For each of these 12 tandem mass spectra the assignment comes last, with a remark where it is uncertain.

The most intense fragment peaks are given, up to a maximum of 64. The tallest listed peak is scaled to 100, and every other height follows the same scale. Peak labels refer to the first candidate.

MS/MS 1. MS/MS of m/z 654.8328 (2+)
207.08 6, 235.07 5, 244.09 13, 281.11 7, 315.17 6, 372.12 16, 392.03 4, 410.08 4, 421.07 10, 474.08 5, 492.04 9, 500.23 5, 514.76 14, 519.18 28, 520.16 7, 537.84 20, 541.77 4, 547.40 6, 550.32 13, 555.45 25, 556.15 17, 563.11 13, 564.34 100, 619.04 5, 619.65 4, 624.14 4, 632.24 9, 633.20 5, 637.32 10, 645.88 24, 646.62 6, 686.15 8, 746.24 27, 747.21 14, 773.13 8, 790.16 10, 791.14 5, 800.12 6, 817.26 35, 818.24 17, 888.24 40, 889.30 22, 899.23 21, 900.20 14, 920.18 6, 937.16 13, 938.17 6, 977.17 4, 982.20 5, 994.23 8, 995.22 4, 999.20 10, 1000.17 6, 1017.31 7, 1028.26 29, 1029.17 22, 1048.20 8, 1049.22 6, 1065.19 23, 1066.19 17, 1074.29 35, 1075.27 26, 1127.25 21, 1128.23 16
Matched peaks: y2 +PK = 244.09; y3 +A = 315.17; y4 +G = 372.12; y5 +F = 519.18; y6 +I = 632.24; y7 +N = 746.24; y8 +A = 817.26; y9 +A = 888.24; y10 +E = 1017.31; y11 +G = 1074.29; y11 2+ = 537.84; b2 +AY = 235.07; b4 +GE = 421.07; b5 +A = 492.04; b6 +A = 563.11; b8 +NI = 790.16; b9 +F = 937.16; b10 +G = 994.23; b11 +A = 1065.19; b5-H2O = 474.08; b8-NH3 = 773.13; b9-NH3 = 920.18; b10-NH3 = 977.17; b11-NH3 = 1048.20; a2 = 207.08; precursor-H2O 2+ = 645.88; y5 13C = 520.16; y6 13C = 633.20; y7 13C = 747.21; b8 13C = 791.14; y8 13C = 818.24; y9 13C = 889.30; b9 13C = 938.17; b10 13C = 995.22; b11-NH3 13C = 1049.22; b11 13C = 1066.19; y11 13C = 1075.27
Match: AYGEAANIFGAPK
Assignment confidence: almost certain, 99%

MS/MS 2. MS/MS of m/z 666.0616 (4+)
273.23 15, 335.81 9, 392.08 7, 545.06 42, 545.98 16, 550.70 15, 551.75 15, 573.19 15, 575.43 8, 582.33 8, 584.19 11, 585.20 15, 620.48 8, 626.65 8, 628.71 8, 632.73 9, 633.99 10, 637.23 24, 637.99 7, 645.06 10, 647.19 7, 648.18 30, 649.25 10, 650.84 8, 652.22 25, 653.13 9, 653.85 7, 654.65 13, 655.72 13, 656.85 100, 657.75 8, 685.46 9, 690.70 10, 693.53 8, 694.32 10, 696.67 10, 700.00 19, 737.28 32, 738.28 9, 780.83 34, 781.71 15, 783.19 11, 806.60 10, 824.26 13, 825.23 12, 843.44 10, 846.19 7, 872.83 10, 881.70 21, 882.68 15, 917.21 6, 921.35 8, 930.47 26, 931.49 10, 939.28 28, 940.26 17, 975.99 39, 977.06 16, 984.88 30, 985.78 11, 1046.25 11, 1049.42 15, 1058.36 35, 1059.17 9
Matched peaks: y5 = 545.06; y5 2+ = 273.23; y13 2+ = 737.28; y14 2+ +S = 780.83; y15 2+ +S = 824.26; y17 2+ +DD = 939.28; y17 3+ = 626.65; b5 = 573.19; b6 2+ +P = 335.81; b7 2+ +L = 392.08; b18 2+ = 984.88; b19 2+ +F = 1058.36; b18-H2O 2+ = 975.99; b13 2+ or y12 2+ = 694.32; y5 13C = 545.98
Match: KLEDSPLDDSSSLLHEDSFPEGKD at M+1
Assignment confidence: almost certain, 99%

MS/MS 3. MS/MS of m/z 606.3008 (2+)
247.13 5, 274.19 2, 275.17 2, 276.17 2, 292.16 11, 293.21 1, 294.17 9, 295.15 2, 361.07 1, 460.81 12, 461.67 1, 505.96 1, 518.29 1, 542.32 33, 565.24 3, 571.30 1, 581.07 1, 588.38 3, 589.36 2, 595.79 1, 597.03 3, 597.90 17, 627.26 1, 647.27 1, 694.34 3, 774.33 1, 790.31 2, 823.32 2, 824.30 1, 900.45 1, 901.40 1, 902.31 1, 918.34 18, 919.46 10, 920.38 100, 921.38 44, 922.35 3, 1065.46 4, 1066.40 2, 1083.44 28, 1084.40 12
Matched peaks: y2 +FK = 294.17; y5 +AAE = 565.24; y6 +E = 694.34; y7 +Q[+0.9840] = 823.32; y8 +P = 920.38; y8 2+ = 460.81; y9 +Y = 1083.44; y9 2+ = 542.32; b2 +KY = 292.16; b5 +PQ[+0.9840]E = 647.27; b8 +AAE = 918.34; b2-NH3 = 275.17; y7 13C = 824.30; b8 13C = 919.46; y8 13C = 921.38; y9 13C = 1084.40
Match: KYPQ[+0.9840]EAAEFK
Assignment confidence: almost certain, 99%

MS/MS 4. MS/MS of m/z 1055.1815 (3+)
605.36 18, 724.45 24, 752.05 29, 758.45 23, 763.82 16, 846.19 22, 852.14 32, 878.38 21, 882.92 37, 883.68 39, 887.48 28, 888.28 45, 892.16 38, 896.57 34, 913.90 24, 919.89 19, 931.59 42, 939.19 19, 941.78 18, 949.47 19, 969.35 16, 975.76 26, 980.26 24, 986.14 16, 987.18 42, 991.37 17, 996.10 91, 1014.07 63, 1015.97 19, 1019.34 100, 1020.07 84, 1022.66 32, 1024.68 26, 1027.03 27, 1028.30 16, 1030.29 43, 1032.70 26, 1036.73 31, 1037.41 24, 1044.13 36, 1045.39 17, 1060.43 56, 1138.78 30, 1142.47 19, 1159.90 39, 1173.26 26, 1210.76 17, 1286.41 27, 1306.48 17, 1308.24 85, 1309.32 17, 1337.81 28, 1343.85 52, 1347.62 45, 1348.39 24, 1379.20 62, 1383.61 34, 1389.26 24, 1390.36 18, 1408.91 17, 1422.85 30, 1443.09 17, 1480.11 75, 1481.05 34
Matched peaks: y9 = 846.19; y28 2+ = 1347.62; y29 2+ +A = 1383.61; b19 2+ = 888.28; b20 2+ +S = 931.59; b21 2+ +E = 996.10; b22 2+ +E = 1060.43; b24 2+ +PT = 1159.90; b27 2+ +PTV = 1308.24; b28 2+ +A = 1343.85; b29 2+ +A = 1379.20; b30 2+ +S = 1422.85; b31 2+ +D = 1480.11; b16-H2O 2+ = 758.45
Match: SPDVAPQSKPEAPAASVAASEEPTPTVAASDVS
Assignment confidence: highly likely, 90%

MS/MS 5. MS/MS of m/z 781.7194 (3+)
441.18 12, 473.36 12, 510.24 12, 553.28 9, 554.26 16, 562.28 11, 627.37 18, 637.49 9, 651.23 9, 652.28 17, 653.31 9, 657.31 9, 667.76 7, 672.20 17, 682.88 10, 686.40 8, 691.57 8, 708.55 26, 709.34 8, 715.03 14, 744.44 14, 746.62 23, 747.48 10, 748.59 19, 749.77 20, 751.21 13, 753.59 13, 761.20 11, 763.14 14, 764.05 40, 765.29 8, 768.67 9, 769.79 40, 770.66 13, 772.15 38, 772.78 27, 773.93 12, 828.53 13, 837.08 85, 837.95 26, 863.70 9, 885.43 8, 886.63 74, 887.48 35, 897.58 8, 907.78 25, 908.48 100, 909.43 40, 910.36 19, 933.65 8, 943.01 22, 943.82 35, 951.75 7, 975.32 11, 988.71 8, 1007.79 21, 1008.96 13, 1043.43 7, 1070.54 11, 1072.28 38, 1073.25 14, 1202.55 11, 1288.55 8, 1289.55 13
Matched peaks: y4 = 510.24; y8 = 908.48; y10 2+ +SK = 562.28; y12 2+ +YE = 708.55; y13 2+ +E = 772.78; y14 2+ +Q = 837.08; y15 2+ +V = 886.63; y16 2+ +L = 943.01; y17 2+ +E = 1007.79; y17 3+ = 672.20; y18 2+ +E = 1072.28; y13-H2O 2+ = 764.05; b4-NH3 = 441.18; b5-NH3 = 554.26; b6-H2O = 652.28; b11-H2O = 1288.55; b5-H2O or y10-H2O 2+ = 553.28; b6-H2O 13C = 653.31; y8 13C = 909.43
Match: QAEELVQEYESKPSVDYSLK at M+1
Assignment confidence: almost certain, 99%

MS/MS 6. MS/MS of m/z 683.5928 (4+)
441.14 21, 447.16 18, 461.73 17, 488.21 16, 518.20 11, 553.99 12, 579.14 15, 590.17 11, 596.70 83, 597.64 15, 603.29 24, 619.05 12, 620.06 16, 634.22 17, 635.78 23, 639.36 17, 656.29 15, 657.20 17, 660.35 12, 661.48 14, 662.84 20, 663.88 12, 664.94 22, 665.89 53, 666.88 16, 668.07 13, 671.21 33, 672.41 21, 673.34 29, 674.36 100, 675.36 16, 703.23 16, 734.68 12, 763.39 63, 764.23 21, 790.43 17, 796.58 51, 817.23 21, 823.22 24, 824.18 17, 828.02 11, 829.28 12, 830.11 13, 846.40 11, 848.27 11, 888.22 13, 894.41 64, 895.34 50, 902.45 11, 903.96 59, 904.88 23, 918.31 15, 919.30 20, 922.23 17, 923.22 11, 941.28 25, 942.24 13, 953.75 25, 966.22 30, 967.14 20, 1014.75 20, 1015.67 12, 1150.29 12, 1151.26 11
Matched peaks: y5 = 579.14; y7 +ED = 823.22; y8 +V = 922.23; y15 2+ = 817.23; y17 2+ +PG = 894.41; y17 3+ = 596.70; y22 3+ = 763.39; y23 3+ +V = 796.58; b5 = 441.14; b7 +SE = 657.20; b10 +GNL = 941.28; b14 2+ = 662.84; b19 2+ = 903.96; b20 2+ +V = 953.75; y8 13C = 923.22; b10 13C = 942.24
Match: GGQVVSEGNLPGQTKPSAVVEDPDGYK at M+3
Assignment confidence: almost certain, 99%

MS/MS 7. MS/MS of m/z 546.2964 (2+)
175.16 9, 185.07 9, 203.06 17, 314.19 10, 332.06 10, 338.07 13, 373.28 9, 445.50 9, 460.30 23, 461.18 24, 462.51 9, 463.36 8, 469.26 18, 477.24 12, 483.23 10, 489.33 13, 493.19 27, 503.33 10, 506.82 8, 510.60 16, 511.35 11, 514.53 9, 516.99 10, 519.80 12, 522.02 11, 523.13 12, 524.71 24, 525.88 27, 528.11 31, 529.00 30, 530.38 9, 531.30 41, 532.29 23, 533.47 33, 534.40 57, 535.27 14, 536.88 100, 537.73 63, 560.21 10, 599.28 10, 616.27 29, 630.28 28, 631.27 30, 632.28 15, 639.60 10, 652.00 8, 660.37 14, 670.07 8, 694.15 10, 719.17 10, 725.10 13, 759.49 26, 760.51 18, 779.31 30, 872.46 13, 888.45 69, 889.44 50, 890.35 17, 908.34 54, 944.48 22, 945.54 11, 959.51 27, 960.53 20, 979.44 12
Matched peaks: y3 +LLK = 373.28; y4 +S = 460.30; y5 +A = 531.30; y6 +V = 630.28; y7 +E = 759.49; y8 +E = 888.45; y9 +A = 959.51; b2 +MA = 203.06; b3 +E = 332.06; b4 +E = 461.18; b5 +V = 560.21; b6 +A = 631.27; b9 +SLL = 944.48; b2-H2O = 185.07; b3-H2O = 314.19; a2 = 175.16; precursor-H2O 2+ = 536.88; b6 13C = 632.28; y8 13C = 889.44; b9 13C = 945.54; y9 13C = 960.53
Match: MAEEVASLLK at M+1
Assignment confidence: almost certain, 99%

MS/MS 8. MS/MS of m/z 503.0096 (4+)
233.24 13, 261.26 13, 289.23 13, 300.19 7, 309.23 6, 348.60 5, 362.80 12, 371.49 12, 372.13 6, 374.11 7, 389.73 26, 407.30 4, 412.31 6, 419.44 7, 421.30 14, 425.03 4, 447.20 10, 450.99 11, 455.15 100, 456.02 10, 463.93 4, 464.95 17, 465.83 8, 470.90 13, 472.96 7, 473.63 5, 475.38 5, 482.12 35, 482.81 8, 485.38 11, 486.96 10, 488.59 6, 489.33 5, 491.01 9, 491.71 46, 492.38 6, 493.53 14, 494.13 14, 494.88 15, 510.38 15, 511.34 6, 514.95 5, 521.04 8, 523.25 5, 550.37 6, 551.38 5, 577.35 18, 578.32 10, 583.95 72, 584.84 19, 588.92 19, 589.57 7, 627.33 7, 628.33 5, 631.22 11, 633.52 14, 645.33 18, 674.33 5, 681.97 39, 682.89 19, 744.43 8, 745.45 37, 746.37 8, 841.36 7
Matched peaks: y4 = 550.37; y8 2+ = 482.12; y9 2+ +G = 510.38; y10 2+ +F = 583.95; y11 2+ +V = 633.52; y12 2+ +P = 681.97; y12 3+ = 455.15; b4 = 447.20; b6 +PT = 645.33; b8 +PV = 841.36; b9 2+ +F = 494.88; b10 2+ +G = 523.25; b6-H2O = 627.33; y6 2+ or y10 3+ = 389.73
Match: M[+15.9949]EGIPTPVFGLAEVHHTR at M+2
Assignment confidence: almost certain, 99%

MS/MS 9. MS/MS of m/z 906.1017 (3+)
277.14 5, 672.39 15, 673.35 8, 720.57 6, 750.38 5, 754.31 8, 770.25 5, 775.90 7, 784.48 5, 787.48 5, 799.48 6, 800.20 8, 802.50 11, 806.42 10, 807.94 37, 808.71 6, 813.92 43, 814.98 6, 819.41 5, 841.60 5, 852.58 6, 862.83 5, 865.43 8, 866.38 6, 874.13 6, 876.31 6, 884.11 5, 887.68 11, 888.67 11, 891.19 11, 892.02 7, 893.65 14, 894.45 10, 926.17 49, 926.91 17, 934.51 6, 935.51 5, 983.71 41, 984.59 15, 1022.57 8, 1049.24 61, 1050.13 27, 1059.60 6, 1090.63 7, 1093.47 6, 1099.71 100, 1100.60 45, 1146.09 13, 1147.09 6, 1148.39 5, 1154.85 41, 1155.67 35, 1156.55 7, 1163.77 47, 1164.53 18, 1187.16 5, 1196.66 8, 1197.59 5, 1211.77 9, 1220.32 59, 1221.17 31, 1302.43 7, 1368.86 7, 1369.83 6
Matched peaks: y6 = 672.39; y7 +D = 787.48; y8 +F = 934.51; y10 +FD = 1196.66; y13 2+ +ENK = 784.48; y16 2+ +PAD = 926.17; y17 2+ +D = 983.71; y18 2+ +M = 1049.24; y19 2+ +T = 1099.71; y20 2+ +Q = 1163.77; y21 2+ +I = 1220.32; y21 3+ = 813.92; b2 +LY = 277.14; b6 = 750.38; b7 +D = 865.43; b10 +PAD = 1148.39; b15 2+ = 891.19; b17 2+ +FD = 1022.57; y19-H2O 2+ = 1090.63; y6 13C = 673.35; y10 13C = 1197.59
Match: LYIQTMDPADENKFDFDPLDVTK at M+1
Assignment confidence: almost certain, 99%

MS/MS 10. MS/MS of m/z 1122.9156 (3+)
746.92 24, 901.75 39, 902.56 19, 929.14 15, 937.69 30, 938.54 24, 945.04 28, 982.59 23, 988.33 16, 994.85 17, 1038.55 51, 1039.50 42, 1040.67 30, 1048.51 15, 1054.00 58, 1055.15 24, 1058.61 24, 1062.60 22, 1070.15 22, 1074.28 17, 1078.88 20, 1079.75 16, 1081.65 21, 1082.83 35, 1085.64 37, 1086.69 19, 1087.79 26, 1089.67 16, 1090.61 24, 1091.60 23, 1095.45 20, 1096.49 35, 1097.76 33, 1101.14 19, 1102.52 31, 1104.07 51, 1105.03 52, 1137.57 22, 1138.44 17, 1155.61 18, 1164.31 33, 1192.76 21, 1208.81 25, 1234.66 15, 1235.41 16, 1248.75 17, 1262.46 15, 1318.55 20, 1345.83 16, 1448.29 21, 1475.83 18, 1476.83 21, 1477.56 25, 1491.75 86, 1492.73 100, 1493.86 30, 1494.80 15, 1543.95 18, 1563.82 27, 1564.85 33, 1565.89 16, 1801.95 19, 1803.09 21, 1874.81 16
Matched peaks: y9 = 1038.55; y10 +V = 1137.57; y14 = 1491.75; y18 = 1801.95; y18 2+ = 901.75; y19 2+ +S = 945.04; y21 2+ +SW = 1081.65; b14 = 1477.56; b15 +S = 1564.85; b19 = 1874.81; b19 2+ = 937.69; b22 2+ +PGS = 1058.61; b24 2+ +LV = 1164.31; b29 2+ = 1448.29; b19-H2O 2+ = 929.14; b24-H2O 2+ = 1155.61; y9 13C = 1039.50; y10 13C = 1138.44; y14 13C = 1492.73; b15 13C = 1565.89; y18 13C = 1803.09
Match: IPQAHN[+0.9840]VGVTSVSWSPAAAPGSLVGPYYSPVQK at M+1
Assignment confidence: less likely, 30%
Alternative assignments: IPQAHNVGVTSVSWSPAAAPGSLVGPYYSPVQK at M+2 [less likely, 25%]; IPQAHNVGVTSVSWSPAAAPGSLVGPYYSPVQ[+0.9840]K at M+1 [less likely, 20%]; IPQ[+0.9840]AHNVGVTSVSWSPAAAPGSLVGPYYSPVQK at M+1 [less likely, 5%]

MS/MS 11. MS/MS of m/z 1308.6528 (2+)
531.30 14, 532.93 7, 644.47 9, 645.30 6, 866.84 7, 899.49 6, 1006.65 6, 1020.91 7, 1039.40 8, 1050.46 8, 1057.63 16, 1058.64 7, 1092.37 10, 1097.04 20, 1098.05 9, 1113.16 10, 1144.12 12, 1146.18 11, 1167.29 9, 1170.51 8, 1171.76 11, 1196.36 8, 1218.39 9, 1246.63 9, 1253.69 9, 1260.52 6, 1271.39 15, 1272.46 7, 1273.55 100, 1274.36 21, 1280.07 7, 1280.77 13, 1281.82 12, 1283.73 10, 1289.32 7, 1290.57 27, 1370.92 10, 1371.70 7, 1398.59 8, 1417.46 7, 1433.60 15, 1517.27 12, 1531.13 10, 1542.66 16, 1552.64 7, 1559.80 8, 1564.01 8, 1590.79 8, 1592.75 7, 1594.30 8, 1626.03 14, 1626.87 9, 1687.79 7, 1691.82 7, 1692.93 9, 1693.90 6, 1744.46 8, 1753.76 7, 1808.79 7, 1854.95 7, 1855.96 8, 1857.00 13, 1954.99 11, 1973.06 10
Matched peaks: y5 = 531.30; y6 +L = 644.47; y9 +ALA = 899.49; y11 +GT = 1057.63; y12 +L = 1170.51; y13 +L = 1283.73; y14 +S = 1370.92; y16 +GY = 1590.79; y17 +T = 1691.82; y18 +Y = 1854.95; b19-NH3 = 1954.99; y11 13C = 1058.64; y18 13C = 1855.96
Match: NTM[+15.9949]ELGVYTGYSLLGTALALPDDGK at M+1
Assignment confidence: about even, 45%
Alternative assignments: N[+0.9840]TM[+15.9949]ELGVYTGYSLLGTALALPDDGK [about even, 45%]

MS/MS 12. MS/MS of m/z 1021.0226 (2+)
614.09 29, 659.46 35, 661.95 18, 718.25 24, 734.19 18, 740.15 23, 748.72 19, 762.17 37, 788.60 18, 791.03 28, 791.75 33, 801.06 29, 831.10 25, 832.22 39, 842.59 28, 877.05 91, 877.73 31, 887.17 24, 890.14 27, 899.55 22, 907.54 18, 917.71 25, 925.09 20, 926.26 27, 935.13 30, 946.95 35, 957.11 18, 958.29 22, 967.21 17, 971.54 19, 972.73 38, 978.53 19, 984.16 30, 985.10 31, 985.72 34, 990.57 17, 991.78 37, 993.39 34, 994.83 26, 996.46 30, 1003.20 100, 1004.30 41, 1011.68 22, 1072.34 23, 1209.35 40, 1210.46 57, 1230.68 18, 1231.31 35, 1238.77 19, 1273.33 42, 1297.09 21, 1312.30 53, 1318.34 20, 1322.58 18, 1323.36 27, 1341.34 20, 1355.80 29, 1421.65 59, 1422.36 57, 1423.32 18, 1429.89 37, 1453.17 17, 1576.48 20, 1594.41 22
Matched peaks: y8 = 718.25; y11 +QLI = 1072.34; y16 2+ = 791.03; y18 2+ +GD = 877.05; b9 = 831.10; b13 = 1322.58; b14 +V = 1421.65; b16-NH3 = 1576.48; b12 or y12 = 1209.35; precursor-H2O 2+ = 1011.68
Match: TADGDEGGKHQLIVATVSGGK at M+1
Assignment confidence: less likely, 35%

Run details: The sample was taken from Ceratopteris richardii. Protein digestion was performed with trypsin. Which instrument? Orbitrap Fusion. Fragments were measured at unit resolution, so match them within 0.5 m/z.